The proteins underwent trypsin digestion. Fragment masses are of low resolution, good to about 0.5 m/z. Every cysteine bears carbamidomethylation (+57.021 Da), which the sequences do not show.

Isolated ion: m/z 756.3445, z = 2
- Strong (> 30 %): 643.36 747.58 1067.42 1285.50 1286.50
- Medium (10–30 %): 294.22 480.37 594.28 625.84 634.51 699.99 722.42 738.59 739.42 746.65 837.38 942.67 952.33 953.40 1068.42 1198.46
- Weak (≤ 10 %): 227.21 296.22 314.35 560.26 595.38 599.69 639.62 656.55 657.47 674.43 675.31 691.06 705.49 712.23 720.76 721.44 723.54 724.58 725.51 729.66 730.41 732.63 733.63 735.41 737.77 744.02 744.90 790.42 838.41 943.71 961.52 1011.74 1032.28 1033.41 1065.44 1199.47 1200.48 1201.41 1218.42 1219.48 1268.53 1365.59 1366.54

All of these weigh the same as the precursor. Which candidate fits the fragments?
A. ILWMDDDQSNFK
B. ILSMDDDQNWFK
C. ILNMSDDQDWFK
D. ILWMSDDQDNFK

The peptide is ILSMDDDQNWFK (B). b and y ions that find a matching peak: 8 for A, 20 for B, 14 for C and 8 for D.

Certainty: 99%
Peaks accounted for: b2 227.21, y2 294.22, b3-H2O 296.22, y3 480.37, b5 560.26, y4 594.28, y4 13C 595.38, y9++ 599.69, y10++ 643.36, b6 675.31, y11++ 699.99, y5 722.42, y5 13C 723.54, precursor-H2O++ 747.58, b7 790.42, y6 837.38, y6 13C 838.41, y7 952.33, y7 13C 953.40, b9 1032.28, y8 1067.42, y8 13C 1068.42, y9 1198.46, y9 13C 1199.47, b10 1218.42, b10 13C 1219.48, y10-NH3 1268.53, y10 1285.50, y10 13C 1286.50, b11 1365.59